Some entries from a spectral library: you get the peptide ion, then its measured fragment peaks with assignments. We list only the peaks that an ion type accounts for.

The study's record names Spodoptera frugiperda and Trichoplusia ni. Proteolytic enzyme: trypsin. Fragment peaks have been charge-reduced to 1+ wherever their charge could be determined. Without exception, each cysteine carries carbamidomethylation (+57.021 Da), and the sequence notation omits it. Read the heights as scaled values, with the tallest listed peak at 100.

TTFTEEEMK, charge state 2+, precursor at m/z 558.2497
120.081 81.8% immonium F
129.102 52.1% y1-H2O
130.087 100.0% y1-NH3
147.113 52.7% y1
175.108 63.0% a2
185.092 22.2% b2-H2O
203.103 37.7% b2
260.141 9.4% y2-H2O
278.153 31.0% y2
389.185 14.5% y3-H2O
407.196 10.0% y3
489.185 13.7% int TEEE
536.238 13.0% y4
665.279 14.4% y5
766.327 38.8% y6
913.394 34.5% y7
P(correct): 0.99

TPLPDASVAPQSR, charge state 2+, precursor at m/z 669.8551
171.113 9.7% a2
175.119 1.1% y1
183.149 3.2% int PL-CO
199.108 15.0% b2
211.144 2.8% int PL
213.087 3.4% int PD
284.124 1.6% int PDA
294.181 2.8% b3-H2O
312.193 9.1% b3
371.157 1.0% int PDAS
470.232 3.1% y4-NH3
487.264 8.1% y4
541.268 1.4% y5-NH3
558.300 11.4% y5
657.369 5.4% y6
744.401 9.3% y7
815.437 18.1% y8
930.462 11.4% y9
1027.519 100.0% y10
1140.605 12.3% y11
P(correct): 0.99

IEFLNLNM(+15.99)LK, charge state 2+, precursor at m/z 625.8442
120.081 27.6% immonium F
147.113 12.6% y1
215.139 70.2% a2
243.133 100.0% b2
390.202 18.7% b3
521.280 21.2% y4
748.401 70.4% y6
797.486 15.4% y7-CH4SO
861.488 28.3% y7
944.553 47.0% y8-CH4SO
1008.554 47.7% y8
P(correct): 0.99

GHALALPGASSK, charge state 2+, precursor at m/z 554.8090
110.072 11.6% immonium H
129.102 12.5% y1-H2O
130.086 5.7% y1-NH3
147.113 9.3% y1
155.082 3.5% int PG
157.134 1.9% int AL-CO
167.093 31.2% a2
181.109 1.4% int HA-CO
185.128 4.8% int AL
195.088 100.0% b2
209.104 4.0% int HA
216.134 3.0% y2-H2O
226.119 7.8% int PGA
234.145 10.7% y2
238.130 2.3% a3
248.114 9.9% b3-H2O
256.166 10.9% int ALA
266.125 59.3% b3
303.169 2.5% y3-H2O
313.151 8.2% int PGAS
321.177 13.2% y3
351.215 3.3% a4
379.209 7.7% b4
392.215 5.4% y4
400.182 4.0% int PGASS
422.251 3.3% y9++
449.235 4.2% y5
450.246 13.8% b5
535.335 2.7% a6
546.288 84.2% y6
563.330 8.3% b6
641.358 1.8% y7-H2O
659.372 14.1% y7
717.406 1.8% b8
730.410 11.4% y8
843.493 11.0% y9
914.530 14.0% y10
1051.591 2.3% y11
P(correct): 0.99

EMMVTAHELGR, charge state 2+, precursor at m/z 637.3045
175.119 2.9% y1
201.123 1.0% int VT
203.122 3.5% int MV-CO
231.117 1.4% int MV
232.141 3.0% y2
233.095 22.3% a2
243.081 4.2% b2-H2O
261.090 39.3% b2
306.167 4.6% y5++
341.688 3.0% y6++
345.225 9.2% y3
374.120 11.9% b3-H2O
392.132 15.5% b3
439.195 1.5% int TAHE
473.191 1.0% b4-H2O
474.267 10.9% y4
498.258 1.2% y9-H2O++
574.235 1.6% b5-H2O
611.328 28.1% y5
682.363 32.5% y6
765.395 1.1% y7-H2O
766.388 3.2% y7-NH3
783.411 100.0% y7
882.479 55.7% y8
929.383 1.0% b8
1013.521 53.5% y9
1144.565 3.1% y10
1273.598 19.1% prec
P(correct): 0.99